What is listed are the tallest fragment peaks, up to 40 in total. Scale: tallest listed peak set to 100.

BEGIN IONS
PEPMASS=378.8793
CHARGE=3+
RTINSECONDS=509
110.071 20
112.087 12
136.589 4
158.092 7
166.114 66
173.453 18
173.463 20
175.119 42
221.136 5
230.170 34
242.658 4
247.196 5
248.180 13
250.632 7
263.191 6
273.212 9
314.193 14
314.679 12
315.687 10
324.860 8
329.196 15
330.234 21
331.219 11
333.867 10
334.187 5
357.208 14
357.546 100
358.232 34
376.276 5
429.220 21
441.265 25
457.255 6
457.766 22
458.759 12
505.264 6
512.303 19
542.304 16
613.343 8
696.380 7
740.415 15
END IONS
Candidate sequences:
1) [TMT6plex]-QM[Oxidation]ALDRR (confidence 99%)
Monoisotopic mass: 1133.6178 Da | Cleavages seen: 4 of 6 | From protein: Coiled-coil domain-containing protein 200 (CCDC200, A0A1B0GVQ3) | Position in protein: 13-19 | Organism: Homo sapiens | Observed mass: 1133.616 Da
Peak identities: parent-64^3 at 357.546 | y2^2 at 166.114 | y1 at 175.119 | cleaved tag at 230.170 | b1 at 358.232 | b2-64 at 441.265 | y3-17 at 429.220 | a1 at 330.234 | b3-64 at 512.303 | y4-17 at 542.304 | b5-64 at 740.415 | y2-17 at 314.193 | immonium R-17 at 112.087 | y2 at 331.219 | y5^2 at 315.687 | y5-17 at 613.343 | y1-17 at 158.092 | b2 at 505.264

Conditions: Origin (species): Homo sapiens. Enzymatic digestion was performed using trypsin. Acquisition details: instrument Orbitrap Fusion, fragmentation HCD.